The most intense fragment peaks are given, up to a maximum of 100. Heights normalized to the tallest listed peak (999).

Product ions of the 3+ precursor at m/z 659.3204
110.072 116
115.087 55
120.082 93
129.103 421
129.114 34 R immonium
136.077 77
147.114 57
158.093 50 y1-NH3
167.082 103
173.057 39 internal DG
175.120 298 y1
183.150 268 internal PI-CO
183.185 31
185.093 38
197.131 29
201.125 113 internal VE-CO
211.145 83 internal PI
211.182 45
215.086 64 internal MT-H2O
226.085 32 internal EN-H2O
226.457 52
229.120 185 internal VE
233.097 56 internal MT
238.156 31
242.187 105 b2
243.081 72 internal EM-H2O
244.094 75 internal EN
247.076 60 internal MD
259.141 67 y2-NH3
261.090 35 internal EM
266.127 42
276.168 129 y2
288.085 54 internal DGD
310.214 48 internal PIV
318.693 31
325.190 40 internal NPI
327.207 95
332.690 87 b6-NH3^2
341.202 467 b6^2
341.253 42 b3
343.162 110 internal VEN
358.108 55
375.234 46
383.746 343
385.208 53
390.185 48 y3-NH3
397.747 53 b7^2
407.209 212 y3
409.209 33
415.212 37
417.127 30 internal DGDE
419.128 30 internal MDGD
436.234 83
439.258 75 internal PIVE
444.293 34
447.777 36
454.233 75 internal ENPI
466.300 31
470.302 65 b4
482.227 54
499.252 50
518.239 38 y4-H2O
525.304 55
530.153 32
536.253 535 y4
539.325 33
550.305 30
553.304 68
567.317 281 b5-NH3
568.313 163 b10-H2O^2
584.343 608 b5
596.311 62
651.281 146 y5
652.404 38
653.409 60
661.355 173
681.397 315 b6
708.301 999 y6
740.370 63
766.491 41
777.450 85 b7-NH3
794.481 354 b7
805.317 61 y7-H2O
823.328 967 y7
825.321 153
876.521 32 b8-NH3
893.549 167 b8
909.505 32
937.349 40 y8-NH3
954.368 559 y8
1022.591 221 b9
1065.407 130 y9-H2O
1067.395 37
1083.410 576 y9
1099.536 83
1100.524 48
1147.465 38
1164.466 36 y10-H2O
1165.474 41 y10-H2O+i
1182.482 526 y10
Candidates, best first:
1) IKVENPIVEMDGDEMTR - secure
Modifications: none | Formula: C82H138N22O30S2 | Calculated monoisotopic mass: 1974.9391 Da | Explained intensity: 76% | Bond coverage: 15 of 16 | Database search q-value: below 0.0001 | Measured neutral mass: 1974.939 Da

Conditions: Enzymatic digestion was performed using trypsin. Fragmentation = HCD.